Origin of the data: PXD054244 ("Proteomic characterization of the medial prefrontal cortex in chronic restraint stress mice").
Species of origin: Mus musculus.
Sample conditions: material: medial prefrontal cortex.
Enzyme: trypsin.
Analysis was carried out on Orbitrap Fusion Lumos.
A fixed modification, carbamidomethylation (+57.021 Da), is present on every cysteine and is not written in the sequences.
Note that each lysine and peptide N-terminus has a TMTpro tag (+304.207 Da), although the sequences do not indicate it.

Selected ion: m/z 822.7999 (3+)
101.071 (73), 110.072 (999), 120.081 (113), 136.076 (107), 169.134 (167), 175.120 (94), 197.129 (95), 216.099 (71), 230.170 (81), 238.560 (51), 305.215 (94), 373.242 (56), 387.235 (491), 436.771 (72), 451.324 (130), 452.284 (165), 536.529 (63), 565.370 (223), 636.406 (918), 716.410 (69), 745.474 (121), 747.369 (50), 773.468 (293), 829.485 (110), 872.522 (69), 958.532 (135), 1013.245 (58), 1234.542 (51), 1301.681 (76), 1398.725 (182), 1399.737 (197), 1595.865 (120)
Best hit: FIAHVPVPSQQEIEEALVR 99%
Mods: only the fixed ones
Elemental formula: C106[13C]7H181N27[15N]2O32
Precursor error: +7.1 ppm
Matched intensity: 84%
Backbone bonds with an ion: 10 of 18
From protein: Pre-mRNA-splicing factor ISY1 homolog (Isy1, Q69ZQ2)
Observed mass: 2465.378 Da
Order not shown by the fragments: P6-V7, S9-Q11, I13-V18
Fragment annotation: immonium Q 101.071 | immonium H 110.072 | immonium F 120.081 | VP-CO internal 169.134 | y1 175.120 | VP internal 197.129 | SQ internal 216.099 | cleaved tag 305.215 | b4²⁺ 387.235 | b5²⁺ 436.771 | b1 452.284 | b2 565.370 | b3 636.406 | a4 745.474 | b4 773.468 | y7 829.485 | y8 958.532 | y11 1301.681 | y12 1398.725 | y12+i 1399.737